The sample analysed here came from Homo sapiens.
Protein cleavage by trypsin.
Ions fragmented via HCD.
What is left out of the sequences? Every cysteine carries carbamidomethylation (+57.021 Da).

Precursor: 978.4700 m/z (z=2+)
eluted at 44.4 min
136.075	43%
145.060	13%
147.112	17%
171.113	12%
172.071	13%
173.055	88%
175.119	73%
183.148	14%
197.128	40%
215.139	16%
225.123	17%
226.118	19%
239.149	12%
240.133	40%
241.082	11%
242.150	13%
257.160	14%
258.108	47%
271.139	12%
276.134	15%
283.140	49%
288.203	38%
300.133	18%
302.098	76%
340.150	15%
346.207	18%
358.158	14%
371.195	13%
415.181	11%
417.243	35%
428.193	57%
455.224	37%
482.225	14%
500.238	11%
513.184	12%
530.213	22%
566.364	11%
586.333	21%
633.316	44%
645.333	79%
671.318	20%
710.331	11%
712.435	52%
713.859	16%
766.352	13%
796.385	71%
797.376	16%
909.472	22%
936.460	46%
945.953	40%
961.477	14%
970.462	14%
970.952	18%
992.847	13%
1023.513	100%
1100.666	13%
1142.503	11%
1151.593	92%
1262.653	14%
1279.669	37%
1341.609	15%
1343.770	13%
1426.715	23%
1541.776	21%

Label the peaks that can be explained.
175.119 -> y1 +R | 288.203 -> y2 +L | 417.243 -> y3 +E | 633.316 -> y5 +SE | 796.385 -> y6 +Y | 909.472 -> y7 +I | 1023.513 -> y8 +N | 1151.593 -> y9 +K | 1279.669 -> y10 +Q | 1426.715 -> y11 +F | 713.859 -> y11^2+ | 1541.776 -> y12 +D | 173.055 -> b1 +(carb)-E | 302.098 -> b2 +E | 415.181 -> b3 +L | 530.213 -> b4 +D | 1262.653 -> y10-NH3 | 145.060 -> a1 | 257.160 -> internal-QK | 276.134 -> internal-FQ | 340.150 -> internal-ELD-H2O | 358.158 -> internal-ELD | 136.075 -> imm Y

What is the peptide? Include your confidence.
1. (carb)-EELDFQKNIYSEELR 99%

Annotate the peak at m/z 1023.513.
That's y8 at m/z 1023.513, in other words the last 8 residues (NIYSEELR), charge 1+.